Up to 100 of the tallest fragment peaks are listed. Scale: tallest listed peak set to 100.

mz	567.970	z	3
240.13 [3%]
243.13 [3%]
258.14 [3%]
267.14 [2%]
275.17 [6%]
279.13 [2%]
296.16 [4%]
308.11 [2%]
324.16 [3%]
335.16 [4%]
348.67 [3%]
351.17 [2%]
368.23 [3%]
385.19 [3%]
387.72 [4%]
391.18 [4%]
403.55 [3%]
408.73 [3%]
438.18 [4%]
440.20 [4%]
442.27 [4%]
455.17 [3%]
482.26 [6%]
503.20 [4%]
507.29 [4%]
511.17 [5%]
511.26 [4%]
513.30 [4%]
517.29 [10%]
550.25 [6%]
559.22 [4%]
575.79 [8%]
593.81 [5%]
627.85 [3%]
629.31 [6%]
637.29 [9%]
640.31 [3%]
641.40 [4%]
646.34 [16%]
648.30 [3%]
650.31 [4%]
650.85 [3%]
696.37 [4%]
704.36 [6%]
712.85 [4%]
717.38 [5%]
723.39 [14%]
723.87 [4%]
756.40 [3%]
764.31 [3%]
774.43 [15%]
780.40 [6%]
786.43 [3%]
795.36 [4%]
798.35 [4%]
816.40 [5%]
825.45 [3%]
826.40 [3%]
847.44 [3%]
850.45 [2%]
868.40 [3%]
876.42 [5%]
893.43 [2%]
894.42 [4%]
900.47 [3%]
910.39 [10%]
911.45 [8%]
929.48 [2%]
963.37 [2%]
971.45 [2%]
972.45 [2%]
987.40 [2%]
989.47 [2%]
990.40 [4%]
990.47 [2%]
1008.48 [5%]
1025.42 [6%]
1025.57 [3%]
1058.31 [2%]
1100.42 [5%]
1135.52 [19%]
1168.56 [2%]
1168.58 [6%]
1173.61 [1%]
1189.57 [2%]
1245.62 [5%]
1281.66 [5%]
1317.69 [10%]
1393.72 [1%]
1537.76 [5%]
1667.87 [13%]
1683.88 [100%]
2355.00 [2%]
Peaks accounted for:
y2-NH3: 258.14
y2: 275.17
y6 2+: 387.72
y4: 517.29
y5-NH3: 629.31
y5: 646.34
y12 2+: 723.39
y6: 774.43
b7-NH3: 798.35
b8-NH3: 911.45
b10-NH3: 1168.58
b11-NH3: 1281.66
y11: 1317.69
b13-H2O: 1537.76
Best match: QQKAETELKELEQK
Estimated confidence: 0.90
Modified residues: none | Elemental formula: C72H124N20O27 | Intensity explained: 21% | Cleavages seen: 6 of 13 | Source protein: Myosin-11 (Myh11, O08638) | Order not fixed by the main ion series: A4-L8, L11-E12, Q13-K14

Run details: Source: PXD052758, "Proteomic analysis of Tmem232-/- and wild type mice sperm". This one is from Mus musculus. Sample details: material: sperm from caudal epididymis; time: 8 weeks old; multiplexed genotypes: Tmem232 knockout and wild type. Enzyme: trypsin. The instrument used was timsTOF Pro. The peak lists were processed by MaxQuant, which moves fragments of known charge to their 1+ m/z.